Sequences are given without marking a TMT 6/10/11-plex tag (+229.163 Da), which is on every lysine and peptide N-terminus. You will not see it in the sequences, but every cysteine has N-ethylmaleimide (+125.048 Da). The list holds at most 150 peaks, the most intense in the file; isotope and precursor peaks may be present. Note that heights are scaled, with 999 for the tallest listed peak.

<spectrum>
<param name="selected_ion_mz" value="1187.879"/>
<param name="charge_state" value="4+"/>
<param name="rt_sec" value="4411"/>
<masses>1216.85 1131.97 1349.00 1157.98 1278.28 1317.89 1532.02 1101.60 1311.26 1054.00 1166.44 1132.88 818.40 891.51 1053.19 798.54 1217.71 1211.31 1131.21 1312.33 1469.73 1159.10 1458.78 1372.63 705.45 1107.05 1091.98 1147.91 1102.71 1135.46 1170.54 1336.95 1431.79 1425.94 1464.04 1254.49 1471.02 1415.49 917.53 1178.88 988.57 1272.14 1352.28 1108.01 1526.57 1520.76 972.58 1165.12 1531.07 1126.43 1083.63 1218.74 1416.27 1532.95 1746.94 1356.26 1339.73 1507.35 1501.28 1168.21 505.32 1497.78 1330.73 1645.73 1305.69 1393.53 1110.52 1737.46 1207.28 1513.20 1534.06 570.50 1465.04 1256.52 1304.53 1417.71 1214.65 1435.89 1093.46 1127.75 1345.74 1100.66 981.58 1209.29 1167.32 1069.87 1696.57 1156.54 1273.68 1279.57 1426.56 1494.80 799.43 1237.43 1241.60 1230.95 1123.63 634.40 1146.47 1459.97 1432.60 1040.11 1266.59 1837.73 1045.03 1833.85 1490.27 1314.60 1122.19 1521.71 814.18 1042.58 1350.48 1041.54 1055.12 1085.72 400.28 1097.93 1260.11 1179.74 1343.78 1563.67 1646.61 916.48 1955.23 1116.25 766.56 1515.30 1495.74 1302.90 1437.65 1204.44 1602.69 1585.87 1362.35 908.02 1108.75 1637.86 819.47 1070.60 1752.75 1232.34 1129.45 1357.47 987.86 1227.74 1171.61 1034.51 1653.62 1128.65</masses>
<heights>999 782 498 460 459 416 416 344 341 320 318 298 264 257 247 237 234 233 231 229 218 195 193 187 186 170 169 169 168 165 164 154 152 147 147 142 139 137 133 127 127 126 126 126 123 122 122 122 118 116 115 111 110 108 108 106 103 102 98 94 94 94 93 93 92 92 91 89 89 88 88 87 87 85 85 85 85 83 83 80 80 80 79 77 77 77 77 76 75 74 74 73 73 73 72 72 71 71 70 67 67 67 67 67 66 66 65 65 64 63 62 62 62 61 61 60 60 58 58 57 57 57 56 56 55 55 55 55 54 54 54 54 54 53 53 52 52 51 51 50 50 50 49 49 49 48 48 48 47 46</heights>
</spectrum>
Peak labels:
505.32,y2
634.40,y3
705.45,y4
818.40,y5
917.53,y6
988.57,y7
1101.60,y8
1216.85,y9
1345.74,y10
1157.98,y16^2
1336.95,y17^2
1515.30,y20^2
1696.57,y24^2
1746.94,y25^2
1165.12,y25^3
1317.89,y29^3
1356.26,y30^3
1469.73,y33^3
570.50,b3
798.54,b5
1041.54,b7
1256.52,b9
1833.85,b15
1330.73,b20^2
1135.46,b24^3
1254.49,b27^3
1278.28,b28^3
1311.26,b29^3
1349.00,b30^3
1372.63,b31^3
1083.63,y8-18
1339.73,b10-18
799.43,b5 13C
819.47,y5 13C
1102.71,y8 13C
Leading candidate: IINLDNESQTTSSSNNEKPEQEKEEDIAVLAEEK (0.99)
Formula: C190[13C]16H339N47[15N]4O75
Monoisotopic mass: 4747.4699 Da
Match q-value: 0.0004
Species: Mus musculus
Precursor neutral mass: 4747.487 Da
Order not shown by the fragments: I2-N3, N6-E7, S8-Q9, T11-S14, N16-E17, P19-E20, Q21-E24, E33-K34

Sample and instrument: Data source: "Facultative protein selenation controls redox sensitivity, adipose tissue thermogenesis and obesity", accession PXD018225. This sample is of Mus musculus origin. The study developed a mass spectrometric method to detect selenium incorporated into proteins in place of sulfur, focusing on thermogenic adipose tissue in mice. It examined facultative selenocysteine incorporation at cysteine sites such as UCP1 C253 and the effect of dietary selenium supplementation. Digest: trypsin. Spectra were acquired by CID fragmentation; the instrument was LTQ Orbitrap Velos. MS2 resolution: low (0.5 m/z tolerance).